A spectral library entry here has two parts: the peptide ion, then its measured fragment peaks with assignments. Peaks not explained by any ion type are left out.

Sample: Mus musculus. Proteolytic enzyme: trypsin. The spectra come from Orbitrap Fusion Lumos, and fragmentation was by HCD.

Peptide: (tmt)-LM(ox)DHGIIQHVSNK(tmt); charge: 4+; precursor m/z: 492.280
230.1702; I=30 "whole tag"
343.2542; I=5 "b1"
371.6915; I=10 "b4++"
376.2757; I=27 "y1"
400.2023; I=45 "b5++"
456.7443; I=26 "b6++"
473.2924; I=4 "y2-NH3"
490.3188; I=18 "y2"
513.2866; I=10 "b7++"
513.7877; I=12 "b7++ isotope"
541.3184; I=25 "b3-CH4SO"
559.3399; I=4 "y3-H2O"
577.3165; I=7 "b8++"
577.3505; I=100 "y3"
605.3166; I=10 "b3"
676.4186; I=22 "y4"
735.3989; I=5 "b5-CH4SO"
799.3965; I=6 "b5"
813.4768; I=5 "y5"
848.4821; I=4 "b6-CH4SO"
912.4802; I=4 "b6"
Certainty: 0.99

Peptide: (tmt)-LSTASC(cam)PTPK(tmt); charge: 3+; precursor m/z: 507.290
133.0431; I=15 "imm(C(cam))"
171.1129; I=11 "int. PT-CO"
181.0972; I=3 "int. PT-H2O"
199.1079; I=6 "int. PT"
230.1703; I=18 "whole tag"
237.1680; I=9 "y2++"
315.2597; I=4 "a1"
343.2546; I=9 "b1"
376.2762; I=24 "y1"
430.2868; I=9 "b2"
473.3289; I=100 "y2"
503.3396; I=4 "a3"
513.3239; I=12 "b3-H2O"
531.3345; I=30 "b3"
556.3658; I=2 "y3-H2O"
574.3768; I=14 "y3"
584.3610; I=25 "b4-H2O"
602.3716; I=38 "b4"
653.4189; I=3 "y4-H2O"
661.4086; I=7 "a5"
671.3925; I=25 "b5-H2O"
671.4301; I=15 "y4"
689.4034; I=29 "b5"
821.4388; I=20 "a6"
831.4230; I=6 "b6-H2O"
849.4335; I=13 "b6"
Certainty: 0.99

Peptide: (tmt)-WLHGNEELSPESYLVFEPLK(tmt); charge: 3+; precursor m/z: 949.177
227.1026; I=10 "int. PE"
230.1702; I=14 "whole tag"
296.1243; I=15 "int. SPE-H2O"
314.1349; I=15 "int. SPE"
376.2761; I=33 "y1"
416.2499; I=8 "b1"
419.2325; I=7 "b5++"
483.7539; I=14 "b6++"
489.3603; I=9 "y2"
529.3342; I=15 "b2"
548.2753; I=33 "b7++"
586.4131; I=100 "y3"
604.8173; I=14 "b8++"
639.3279; I=22 "b9-H2O++"
648.3331; I=20 "b9++"
666.3931; I=16 "b3"
697.4451; I=11 "y4-H2O"
715.4557; I=18 "y4"
723.4142; I=5 "b4"
761.3807; I=7 "b11++"
761.8826; I=8 "b11++ isotope"
795.8915; I=14 "b12-H2O++"
796.3929; I=16 "b12-H2O++ isotope"
804.8966; I=5 "b12++"
805.3986; I=6 "b12++ isotope"
837.4572; I=6 "b5"
862.5237; I=35 "y5"
877.4233; I=5 "b13-H2O++"
877.9245; I=8 "b13-H2O++ isotope"
961.5920; I=18 "y6"
966.4996; I=9 "b6"
1067.5470; I=5 "a7"
1074.6761; I=7 "y7"
1095.5421; I=21 "b7"
1180.6311; I=5 "a8"
1208.6260; I=20 "b8"
1267.6630; I=5 "a9"
1277.6478; I=19 "b9-H2O"
1295.6584; I=24 "b9"
Certainty: 0.99

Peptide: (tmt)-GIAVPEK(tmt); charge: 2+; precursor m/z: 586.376
230.1701; I=29 "whole tag"
259.1969; I=3 "a1"
287.1918; I=13 "b1"
372.2810; I=13 "a2"
376.2758; I=25 "y1"
400.2759; I=20 "b2"
443.2819; I=3 "y6++"
443.3183; I=6 "a3"
471.3130; I=56 "b3"
505.3185; I=4 "y2"
542.3868; I=15 "a4"
570.3815; I=55 "b4"
584.3609; I=2 "y3-H2O"
602.3712; I=100 "y3"
701.4395; I=14 "y4"
772.4764; I=13 "y5"
796.4764; I=6 "b6"
885.5602; I=3 "y6"
Certainty: 0.99

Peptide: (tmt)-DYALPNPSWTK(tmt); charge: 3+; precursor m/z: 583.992
136.0757; I=3 "imm(Y)"
157.0971; I=9 "int. PS-CO"
159.0917; I=21 "imm(W)"
167.0816; I=8 "int. PS-H2O"
184.1080; I=4 "int. PN-CO"
185.0920; I=6 "int. PS"
212.1031; I=20 "int. PN"
230.1702; I=22 "whole tag"
345.1974; I=14 "b1"
376.2759; I=39 "y1"
424.2474; I=3 "y5++"
459.3128; I=3 "y2-H2O"
477.3235; I=54 "y2"
480.2657; I=9 "a2"
508.2607; I=30 "b2"
551.3028; I=15 "a3"
579.2977; I=100 "b3"
663.4027; I=41 "y3"
692.3815; I=92 "b4"
732.4235; I=4 "y4-H2O"
750.4347; I=21 "y4"
789.4363; I=3 "b5"
829.4777; I=4 "y5-H2O"
830.4786; I=4 "y5-H2O isotope"
847.4869; I=19 "y5"
848.4901; I=19 "y5 isotope"
875.4824; I=5 "precursor++"
903.4766; I=23 "b6"
904.4794; I=23 "b6 isotope"
Certainty: 0.99